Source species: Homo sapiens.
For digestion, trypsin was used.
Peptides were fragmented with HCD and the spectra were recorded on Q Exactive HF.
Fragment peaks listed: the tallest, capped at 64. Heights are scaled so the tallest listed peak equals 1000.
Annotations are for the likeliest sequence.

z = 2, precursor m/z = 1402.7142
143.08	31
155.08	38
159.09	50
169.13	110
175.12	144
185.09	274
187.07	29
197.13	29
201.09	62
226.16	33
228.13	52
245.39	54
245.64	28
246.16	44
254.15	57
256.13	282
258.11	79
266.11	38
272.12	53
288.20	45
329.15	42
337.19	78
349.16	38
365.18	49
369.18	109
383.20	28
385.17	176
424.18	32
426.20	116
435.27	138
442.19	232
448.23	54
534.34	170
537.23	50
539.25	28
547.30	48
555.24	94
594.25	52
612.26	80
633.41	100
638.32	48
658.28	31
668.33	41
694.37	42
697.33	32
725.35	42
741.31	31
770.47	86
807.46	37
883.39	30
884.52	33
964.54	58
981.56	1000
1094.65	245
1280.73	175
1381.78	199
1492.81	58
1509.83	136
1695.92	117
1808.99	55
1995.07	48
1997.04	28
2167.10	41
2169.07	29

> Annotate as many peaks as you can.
[(175.12, "y1"), (288.20, "y2"), (435.27, "y3"), (534.34, "y4"), (633.41, "y5"), (770.47, "y6"), (981.56, "y8"), (1094.65, "y9"), (1280.73, "y10"), (1381.78, "y11"), (1509.83, "y12"), (1695.92, "y13"), (1808.99, "y14"), (1995.07, "y16"), (2167.10, "y18"), (185.09, "b2"), (256.13, "b3"), (385.17, "b4"), (442.19, "b5"), (539.25, "b6"), (638.32, "b7"), (964.54, "y8-NH3"), (1492.81, "y12-NH3"), (424.18, "b5-H2O"), (228.13, "a3"), (143.08, "int. AA"), (155.08, "int. GP"), (169.13, "int. PV-CO"), (187.07, "int. EG"), (197.13, "int. PV"), (201.09, "int. AE"), (254.15, "int. GPV"), (258.11, "int. AEG"), (272.12, "int. AAE"), (329.15, "int. AAEG"), (349.16, "int. PNH"), (369.18, "int. PVGD"), (383.20, "int. EGPV"), (426.20, "int. PVGDG"), (448.23, "int. PNHV"), (547.30, "int. PNHVV"), (555.24, "int. PVGDGE"), (694.37, "int. PNHVVF"), (159.09, "imm. W")]

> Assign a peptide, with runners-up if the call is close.
[+42.0106]-AAAEGPVGDGELWQTWLPNHVVFLR, almost certain

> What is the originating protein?
Nuclear pore complex protein Nup88 (NUP88, Q99567), residues 2 to 26.

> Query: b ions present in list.
b2, b3, b4, b5, b6 and b7.

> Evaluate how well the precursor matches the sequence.
The m/z should be 1402.7114 in theory, so the error is +2.0 ppm.